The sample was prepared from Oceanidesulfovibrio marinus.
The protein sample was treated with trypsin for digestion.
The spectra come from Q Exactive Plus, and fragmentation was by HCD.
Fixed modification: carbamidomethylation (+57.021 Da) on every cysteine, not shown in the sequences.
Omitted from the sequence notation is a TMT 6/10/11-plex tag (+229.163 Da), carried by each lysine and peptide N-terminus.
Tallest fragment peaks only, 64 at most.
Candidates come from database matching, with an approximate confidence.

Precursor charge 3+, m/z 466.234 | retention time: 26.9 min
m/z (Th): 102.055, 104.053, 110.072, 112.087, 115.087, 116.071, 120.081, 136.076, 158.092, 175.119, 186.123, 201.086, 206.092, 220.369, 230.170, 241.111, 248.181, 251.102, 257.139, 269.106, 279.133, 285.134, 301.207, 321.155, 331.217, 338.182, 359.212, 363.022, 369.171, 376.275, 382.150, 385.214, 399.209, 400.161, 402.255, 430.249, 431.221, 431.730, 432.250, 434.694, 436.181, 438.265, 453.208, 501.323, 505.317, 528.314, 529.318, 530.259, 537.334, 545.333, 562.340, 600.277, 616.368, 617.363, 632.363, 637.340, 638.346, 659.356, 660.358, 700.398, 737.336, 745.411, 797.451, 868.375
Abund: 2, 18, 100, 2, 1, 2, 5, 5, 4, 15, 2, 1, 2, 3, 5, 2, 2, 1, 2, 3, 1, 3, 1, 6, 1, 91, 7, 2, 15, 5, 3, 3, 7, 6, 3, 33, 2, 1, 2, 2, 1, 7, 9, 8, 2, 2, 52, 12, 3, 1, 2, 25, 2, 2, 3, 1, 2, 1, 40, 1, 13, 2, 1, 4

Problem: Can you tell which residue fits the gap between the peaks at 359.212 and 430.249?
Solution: The difference is 71.037, which corresponds to alanine (A), residue mass 71.037.

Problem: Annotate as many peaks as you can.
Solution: 102.06 is immonium E | 104.05 is immonium M | 110.07 is immonium H | 112.09 is immonium R-NH3 | 120.08 is immonium F | 136.08 is immonium Y | 158.09 is y1-NH3 | 175.12 is y1 | 230.17 is intact tag | 241.11 is int. MH-CO | 257.14 is int. HF-CO | 269.11 is int. MH | 285.13 is int. HF | 321.16 is y2-NH3 | 331.22 is a1 | 338.18 is y2 | 359.21 is b1 | 369.17 is y5²⁺ | 399.21 is b5²⁺ | 400.16 is int. HFD | 402.26 is a2 | 430.25 is b2 | 434.69 is y6²⁺ | 436.18 is y3-NH3 | 453.21 is y3 | 501.32 is a3 | 529.32 is b3 | 530.26 is b7²⁺ | 600.28 is y4 | 632.36 is a4 | 660.36 is b4 | 737.34 is y5 | 868.38 is y6

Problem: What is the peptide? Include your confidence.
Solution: EAVMHFDYR
Match probability: 0.99